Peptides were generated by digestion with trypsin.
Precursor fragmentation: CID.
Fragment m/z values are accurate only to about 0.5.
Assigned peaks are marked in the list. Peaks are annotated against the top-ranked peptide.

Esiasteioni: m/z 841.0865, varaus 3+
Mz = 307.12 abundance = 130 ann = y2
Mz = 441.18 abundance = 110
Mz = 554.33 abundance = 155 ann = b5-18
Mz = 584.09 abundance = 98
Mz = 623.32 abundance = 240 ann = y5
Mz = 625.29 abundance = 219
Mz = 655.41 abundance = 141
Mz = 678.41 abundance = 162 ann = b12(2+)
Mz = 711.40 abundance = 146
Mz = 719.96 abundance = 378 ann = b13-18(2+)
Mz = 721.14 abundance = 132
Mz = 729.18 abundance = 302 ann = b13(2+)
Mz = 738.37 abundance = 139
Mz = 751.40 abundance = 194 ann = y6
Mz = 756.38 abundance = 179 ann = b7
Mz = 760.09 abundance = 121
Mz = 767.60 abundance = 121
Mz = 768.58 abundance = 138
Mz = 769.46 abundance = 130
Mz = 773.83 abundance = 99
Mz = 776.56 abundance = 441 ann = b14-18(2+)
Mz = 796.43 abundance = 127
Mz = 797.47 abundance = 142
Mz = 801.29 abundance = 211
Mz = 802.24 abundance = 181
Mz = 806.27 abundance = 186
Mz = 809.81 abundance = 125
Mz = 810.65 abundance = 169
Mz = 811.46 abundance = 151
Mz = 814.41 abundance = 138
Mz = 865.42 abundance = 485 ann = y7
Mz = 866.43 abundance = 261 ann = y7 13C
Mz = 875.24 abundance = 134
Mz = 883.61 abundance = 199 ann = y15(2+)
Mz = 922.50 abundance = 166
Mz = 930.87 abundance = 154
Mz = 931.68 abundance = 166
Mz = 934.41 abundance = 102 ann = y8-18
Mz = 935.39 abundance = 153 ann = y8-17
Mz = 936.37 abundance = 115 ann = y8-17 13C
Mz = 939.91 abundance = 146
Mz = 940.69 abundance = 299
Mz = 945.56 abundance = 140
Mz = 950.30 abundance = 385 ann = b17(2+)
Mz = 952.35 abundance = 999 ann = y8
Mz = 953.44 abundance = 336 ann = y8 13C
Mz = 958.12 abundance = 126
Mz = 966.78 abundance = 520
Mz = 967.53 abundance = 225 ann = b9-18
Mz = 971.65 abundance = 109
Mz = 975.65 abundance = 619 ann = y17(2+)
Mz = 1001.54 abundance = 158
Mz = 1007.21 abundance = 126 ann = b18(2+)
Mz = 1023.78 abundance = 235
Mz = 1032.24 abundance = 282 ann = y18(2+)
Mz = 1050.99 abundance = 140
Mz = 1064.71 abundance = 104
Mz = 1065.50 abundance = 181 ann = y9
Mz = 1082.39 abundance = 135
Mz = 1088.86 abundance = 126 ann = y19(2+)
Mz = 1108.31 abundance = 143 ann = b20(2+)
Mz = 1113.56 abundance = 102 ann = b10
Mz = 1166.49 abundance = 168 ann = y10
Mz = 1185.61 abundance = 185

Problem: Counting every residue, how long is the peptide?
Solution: Residues: 22.

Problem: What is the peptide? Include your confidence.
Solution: ESELLALQTKLETLSNQNSDC[Carbamidomethyl]K
Confidence: 0.99

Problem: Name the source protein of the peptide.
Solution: ERC protein 2 (Erc2, Q6PH08, Mus musculus), residues 447 to 468 (other genes whose proteins hold it: 2).

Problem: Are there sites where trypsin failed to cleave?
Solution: missed=1; after K10.